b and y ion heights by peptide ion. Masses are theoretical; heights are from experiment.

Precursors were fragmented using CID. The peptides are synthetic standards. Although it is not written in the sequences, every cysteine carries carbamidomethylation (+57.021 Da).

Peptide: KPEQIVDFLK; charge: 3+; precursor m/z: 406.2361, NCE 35
[147.113, 4%] y1
[178.102, 1%] b3^2
[204.136, 1%] y3^2
[226.155, 10%] b2
[242.132, 5%] b4^2
[260.197, 5%] y2
[261.650, 9%] y4^2
[298.674, 19%] b5^2
[311.184, 29%] y5^2
[348.208, 75%] b6^2
[355.198, 3%] b3
[367.726, 13%] y6^2
[407.265, 1%] y3
[431.755, 1%] y7^2
[479.256, 12%] b8^2
[483.256, 34%] b4
[496.277, 7%] y8^2
[522.292, 100%] y4
[535.798, 10%] b9^2
[544.803, 2%] y9^2
[596.340, 49%] b5
[621.361, 51%] y5
[695.409, 2%] b6
[734.445, 4%] y6
[810.436, 1%] b7
[957.504, 1%] b8

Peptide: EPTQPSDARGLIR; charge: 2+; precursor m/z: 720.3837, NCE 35
[227.103, 1%] b2
[288.203, 1%] y2
[328.150, 1%] b3
[343.227, 6%] y6^2
[400.741, 1%] y7^2
[401.287, 7%] y3
[456.209, 1%] b4
[458.309, 3%] y4
[492.783, 3%] y9^2
[520.244, 1%] b10^2
[553.262, 1%] b5
[607.336, 11%] y11^2
[614.410, 1%] y5
[633.328, 2%] b12^2
[640.294, 1%] b6
[655.862, 100%] y12^2
[685.447, 25%] y6
[755.321, 5%] b7
[800.474, 1%] y7
[826.358, 1%] b8
[887.506, 1%] y8
[982.459, 1%] b9
[984.559, 2%] y9
[1039.480, 1%] b10
[1112.617, 1%] y10
[1152.564, 1%] b11
[1213.665, 1%] y11
[1265.648, 5%] b12
[1310.718, 1%] y12

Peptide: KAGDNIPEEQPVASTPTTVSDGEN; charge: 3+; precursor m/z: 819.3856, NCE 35
[257.161, 1%] b3
[262.103, 1%] y2
[300.161, 1%] b6^2
[319.125, 2%] y3
[348.687, 1%] b7^2
[372.188, 3%] b4
[413.209, 1%] b8^2
[434.152, 6%] y4
[477.730, 1%] b9^2
[486.231, 6%] b5
[521.184, 37%] y5
[541.759, 22%] b10^2
[590.286, 3%] b11^2
[599.315, 80%] b6
[620.252, 10%] y6
[639.820, 24%] b12^2
[675.338, 33%] b13^2
[696.367, 9%] b7
[718.854, 32%] b14^2
[721.300, 11%] y7
[769.378, 38%] b15^2
[825.410, 1%] b8
[868.429, 10%] b17^2
[919.400, 56%] y9
[954.453, 14%] b9
[968.487, 100%] b19^2
[1012.003, 19%] b20^2
[1020.448, 22%] y10
[1069.516, 17%] b21^2
[1082.511, 8%] b10
[1098.027, 10%] b22^2
[1107.480, 26%] y11
[1162.548, 87%] b23^2
[1178.517, 25%] y12
[1179.564, 12%] b11
[1277.586, 1%] y13
[1278.632, 1%] b12
[1349.670, 1%] b13
[1374.638, 13%] y14
[1502.697, 1%] y15
[1537.749, 1%] b15

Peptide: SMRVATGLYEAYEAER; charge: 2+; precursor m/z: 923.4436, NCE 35
[375.181, 44%] b3
[375.199, 44%] y3
[490.255, 4%] b9^2
[504.241, 6%] y4
[515.727, 2%] y8^2
[545.286, 11%] b5
[554.776, 6%] b10^2
[572.269, 10%] y9^2
[590.295, 9%] b11^2
[646.334, 13%] b6
[651.304, 9%] y11^2
[667.305, 21%] y5
[671.827, 14%] b12^2
[686.823, 7%] y12^2
[703.356, 11%] b7
[738.342, 73%] y6
[771.867, 17%] b14^2
[814.407, 35%] y14^2
[816.440, 32%] b8
[836.388, 15%] b15^2
[867.384, 42%] y7
[979.503, 12%] b9
[1030.448, 49%] y8
[1108.546, 80%] b10
[1179.583, 29%] b11
[1200.553, 50%] y10
[1301.601, 41%] y11
[1342.646, 38%] b12
[1372.638, 59%] y12
[1471.689, 100%] b13
[1471.706, 100%] y13
[1542.726, 11%] b14
[1627.807, 1%] y14
[1671.768, 67%] b15

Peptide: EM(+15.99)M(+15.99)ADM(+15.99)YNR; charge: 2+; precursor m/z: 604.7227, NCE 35
[175.119, 11%] y1
[277.085, 5%] b2
[289.162, 46%] y2
[300.134, 1%] y4^2
[357.647, 1%] y5^2
[393.166, 1%] y6^2
[424.121, 2%] b3
[452.225, 75%] y3
[466.684, 53%] y7^2
[495.158, 3%] b4
[540.201, 7%] y8^2
[599.261, 11%] y4
[610.185, 1%] b5
[714.288, 100%] y5
[757.220, 3%] b6
[785.325, 56%] y6
[920.283, 2%] b7
[932.360, 30%] y7
[1034.326, 3%] b8

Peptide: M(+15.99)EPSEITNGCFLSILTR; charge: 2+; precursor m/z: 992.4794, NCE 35
[276.167, 1%] y2
[277.085, 1%] b2
[374.138, 2%] b3
[389.251, 14%] y3
[461.170, 2%] b4
[502.335, 8%] y4
[505.279, 1%] y8^2
[533.789, 1%] y9^2
[589.367, 25%] y5
[590.213, 15%] b5
[641.335, 1%] y11^2
[697.877, 1%] y12^2
[702.451, 12%] y6
[703.297, 32%] b6
[762.398, 1%] y13^2
[804.344, 19%] b7
[849.519, 10%] y7
[918.387, 1%] b8
[975.409, 23%] b9
[1009.550, 11%] y8
[1066.571, 39%] y9
[1135.439, 1%] b10
[1180.614, 1%] y10
[1281.662, 2%] y11
[1282.508, 100%] b11
[1394.746, 1%] y12
[1395.592, 25%] b12
[1482.624, 1%] b13
[1523.789, 1%] y13
[1595.708, 1%] b14
[1610.821, 1%] y14
[1707.873, 1%] y15
[1708.792, 7%] b15

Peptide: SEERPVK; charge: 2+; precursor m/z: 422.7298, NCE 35
[147.113, 33%] y1
[217.082, 30%] b2
[246.181, 11%] y2
[250.171, 9%] y4^2
[300.143, 14%] b5^2
[314.692, 100%] y5^2
[343.234, 28%] y3
[346.124, 23%] b3
[349.677, 9%] b6^2
[379.214, 49%] y6^2
[499.335, 57%] y4
[502.226, 57%] b4
[599.278, 11%] b5
[628.378, 63%] y5
[698.347, 99%] b6
[757.420, 2%] y6

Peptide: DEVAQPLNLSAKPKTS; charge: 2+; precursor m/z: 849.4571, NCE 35
[245.077, 5%] b2
[335.193, 1%] y3
[344.145, 14%] b3
[415.182, 10%] b4
[416.250, 1%] y8^2
[432.245, 16%] y4
[473.272, 1%] y9^2
[543.241, 5%] b5
[560.340, 8%] y5
[578.340, 8%] y11^2
[631.377, 7%] y6
[633.838, 9%] b12^2
[640.294, 1%] b6
[642.370, 5%] y12^2
[677.888, 12%] y13^2
[682.364, 2%] b13^2
[718.409, 18%] y7
[727.422, 14%] y14^2
[746.412, 3%] b14^2
[753.378, 4%] b7
[791.944, 21%] y15^2
[796.936, 15%] b15^2
[831.493, 43%] y8
[867.421, 2%] b8
[945.536, 9%] y9
[980.505, 10%] b9
[1058.620, 4%] y10
[1067.537, 4%] b10
[1138.574, 10%] b11
[1155.673, 100%] y11
[1266.669, 9%] b12
[1283.732, 5%] y12
[1354.769, 6%] y13
[1363.722, 1%] b13
[1453.837, 1%] y14
[1491.817, 1%] b14

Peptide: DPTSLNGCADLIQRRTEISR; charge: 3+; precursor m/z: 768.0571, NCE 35
[262.151, 1%] y2
[303.166, 1%] y5^2
[314.135, 3%] b3
[375.235, 6%] y3
[381.217, 2%] y6^2
[401.167, 2%] b4
[459.267, 1%] y7^2
[504.278, 2%] y4
[514.251, 9%] b5
[523.297, 1%] y8^2
[579.839, 2%] y9^2
[605.325, 6%] y5
[628.294, 4%] b6
[636.381, 100%] y10^2
[685.315, 8%] b7
[693.894, 7%] y11^2
[771.372, 1%] b14^2
[809.428, 4%] y13^2
[837.939, 42%] y14^2
[845.346, 1%] b8
[849.423, 3%] b15^2
[894.960, 27%] y15^2
[899.947, 2%] b16^2
[916.383, 12%] b9
[917.528, 5%] y7
[951.502, 13%] y16^2
[964.468, 12%] b17^2
[995.018, 26%] y17^2
[1021.010, 5%] b18^2
[1031.410, 11%] b10
[1045.542, 13%] y18^2
[1045.586, 13%] y8
[1064.526, 5%] b19^2
[1144.494, 1%] b11
[1158.670, 1%] y9
[1271.754, 1%] y10
[1385.637, 1%] b13
[1541.738, 1%] b14
[1798.886, 1%] b16

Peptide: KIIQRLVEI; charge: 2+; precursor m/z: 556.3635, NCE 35
[242.168, 7%] b4^2
[242.186, 7%] b2
[261.145, 4%] y2
[320.219, 3%] b5^2
[355.270, 6%] b3
[360.213, 2%] y3
[376.761, 2%] b6^2
[379.232, 1%] y6^2
[426.295, 30%] b7^2
[435.774, 2%] y7^2
[473.297, 2%] y4
[483.329, 7%] b4
[490.816, 100%] b8^2
[492.316, 1%] y8^2
[629.398, 11%] y5
[639.430, 7%] b5
[752.514, 12%] b6
[757.457, 26%] y6
[851.583, 34%] b7
[870.541, 87%] y7
[980.625, 4%] b8
[983.625, 45%] y8

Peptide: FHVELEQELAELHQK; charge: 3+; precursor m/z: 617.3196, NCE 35
[257.126, 4%] b4^2
[263.161, 1%] y4^2
[275.171, 4%] y2
[285.135, 23%] b2
[327.682, 1%] y5^2
[363.201, 3%] y6^2
[378.190, 3%] b6^2
[384.203, 9%] b3
[412.230, 8%] y3
[419.743, 8%] y7^2
[442.219, 5%] b7^2
[484.264, 3%] y8^2
[506.740, 7%] b8^2
[513.246, 4%] b4
[525.314, 12%] y4
[548.293, 4%] y9^2
[563.282, 8%] b9^2
[612.815, 1%] y10^2
[626.330, 4%] b5
[654.357, 13%] y5
[663.322, 4%] b11^2
[669.357, 6%] y11^2
[719.864, 2%] b12^2
[725.394, 29%] y6
[733.878, 22%] y12^2
[755.372, 10%] b6
[783.412, 100%] y13^2
[788.394, 14%] b13^2
[838.478, 10%] y7
[852.423, 6%] b14^2
[883.431, 5%] b7
[967.521, 4%] y8
[1012.473, 12%] b8
[1095.579, 1%] y9
[1125.557, 2%] b9
[1196.595, 1%] b10
[1224.622, 1%] y10
[1325.637, 1%] b11
[1337.706, 1%] y11
[1438.721, 1%] b12

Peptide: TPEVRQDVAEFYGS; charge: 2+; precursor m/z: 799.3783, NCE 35
[326.135, 12%] y3
[328.150, 3%] b3
[413.706, 1%] b7^2
[427.219, 3%] b4
[463.241, 1%] b8^2
[473.203, 16%] y4
[498.759, 3%] b9^2
[563.280, 22%] b10^2
[583.320, 7%] b5
[586.273, 13%] y10^2
[602.246, 8%] y5
[635.807, 2%] y11^2
[636.815, 46%] b11^2
[673.283, 19%] y6
[700.328, 8%] y12^2
[711.378, 8%] b6
[718.346, 100%] b12^2
[746.857, 43%] b13^2
[748.854, 3%] y13^2
[772.351, 7%] y7
[826.405, 15%] b7
[887.378, 1%] y8
[925.474, 50%] b8
[996.511, 40%] b9
[1015.437, 3%] y9
[1125.553, 75%] b10
[1171.538, 10%] y10
[1270.606, 4%] y11
[1272.622, 61%] b11
[1399.649, 2%] y12
[1435.685, 3%] b12
[1492.707, 1%] b13
[1496.702, 1%] y13

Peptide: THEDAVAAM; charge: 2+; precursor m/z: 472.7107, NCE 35
[150.058, 33%] y1
[221.095, 24%] y2
[239.114, 1%] b2
[242.095, 3%] b4^2
[292.133, 16%] y3
[327.148, 2%] b6^2
[362.667, 12%] b7^2
[368.156, 3%] b3
[391.201, 12%] y4
[398.185, 84%] b8^2
[422.187, 6%] y8^2
[462.238, 7%] y5
[483.183, 1%] b4
[554.221, 12%] b5
[653.289, 41%] b6
[706.308, 1%] y7
[724.326, 48%] b7
[795.363, 100%] b8

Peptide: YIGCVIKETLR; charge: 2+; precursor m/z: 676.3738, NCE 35
[277.155, 8%] b2
[288.203, 2%] y2
[334.176, 3%] b3
[380.240, 1%] y6^2
[389.251, 17%] y3
[482.252, 1%] b8^2
[494.207, 4%] b4
[509.789, 10%] y8^2
[518.293, 26%] y4
[538.300, 100%] y9^2
[589.318, 1%] b10^2
[593.275, 8%] b5
[594.842, 22%] y10^2
[646.388, 40%] y5
[706.359, 5%] b6
[759.472, 48%] y6
[834.454, 3%] b7
[858.541, 26%] y7
[963.497, 8%] b8
[1018.571, 5%] y8
[1064.544, 2%] b9
[1075.593, 58%] y9
[1177.629, 5%] b10
[1188.677, 1%] y10